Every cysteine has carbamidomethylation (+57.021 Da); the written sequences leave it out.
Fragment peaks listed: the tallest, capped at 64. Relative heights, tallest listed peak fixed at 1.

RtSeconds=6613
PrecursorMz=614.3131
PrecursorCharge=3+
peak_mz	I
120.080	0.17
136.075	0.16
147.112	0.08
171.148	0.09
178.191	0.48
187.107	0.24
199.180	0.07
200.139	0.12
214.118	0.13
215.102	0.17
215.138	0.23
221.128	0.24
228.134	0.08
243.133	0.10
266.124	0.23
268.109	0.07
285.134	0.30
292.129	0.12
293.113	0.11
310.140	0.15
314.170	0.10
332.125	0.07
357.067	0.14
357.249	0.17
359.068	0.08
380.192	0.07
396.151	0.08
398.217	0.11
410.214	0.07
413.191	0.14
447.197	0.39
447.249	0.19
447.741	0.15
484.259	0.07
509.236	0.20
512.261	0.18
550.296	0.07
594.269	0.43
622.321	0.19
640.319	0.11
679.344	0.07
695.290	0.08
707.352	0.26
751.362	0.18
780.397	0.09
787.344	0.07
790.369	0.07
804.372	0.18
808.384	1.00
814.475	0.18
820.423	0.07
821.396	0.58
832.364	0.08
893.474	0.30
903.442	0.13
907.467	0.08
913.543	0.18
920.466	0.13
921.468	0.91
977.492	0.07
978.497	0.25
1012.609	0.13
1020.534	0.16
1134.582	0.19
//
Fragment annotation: 310.140 y2 +QY; 447.197 y3 +H; 594.269 y4 +F; 707.352 y5 +I; 821.396 y6 +N; 920.466 y7 +V; 243.133 b2 +LE; 509.236 b4 +EH; 622.321 b5 +L; 751.362 b6 +E; 808.384 b7 +G; 921.468 b8 +I; 1020.534 b9 +V; 1134.582 b10 +N; 292.129 y2-H2O; 293.113 y2-NH3; 804.372 y6-NH3; 790.369 b7-H2O; 215.138 a2; 893.474 a8; 200.139 internal NI-CO; 214.118 internal VN; 228.134 internal NI; 266.124 internal HQ; 285.134 internal FH; 380.192 internal EHL; 396.151 internal EEH; 398.217 internal IFH; 413.191 internal FHQ; 512.261 internal NIFH; 120.080 imm. F; 136.075 imm. Y
Match: LEEHLEGIVNIFHQY (99%)
Calculated monoisotopic mass: 1839.9155 Da | Mass error: +1.0 ppm | Bond coverage: 11 of 14 | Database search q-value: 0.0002 | Source protein: Protein S100-A12 (S100A12, P80511) | Species: Homo sapiens | Termini: one end was not made by the enzyme | Residues the ladder does not order: L1-E2, E3-H4, Q14-Y15

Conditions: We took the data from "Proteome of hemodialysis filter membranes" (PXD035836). Source species: Homo sapiens. Sample details: material: hemodialysis membrane eluate; clinical group: end stage renal disease; treatment: hemodialysis; extract: chaotropic buffer elution; method: Orbitrap Fusion Lumos. Proteins were cut into peptides with trypsin. Fragmentation by HCD.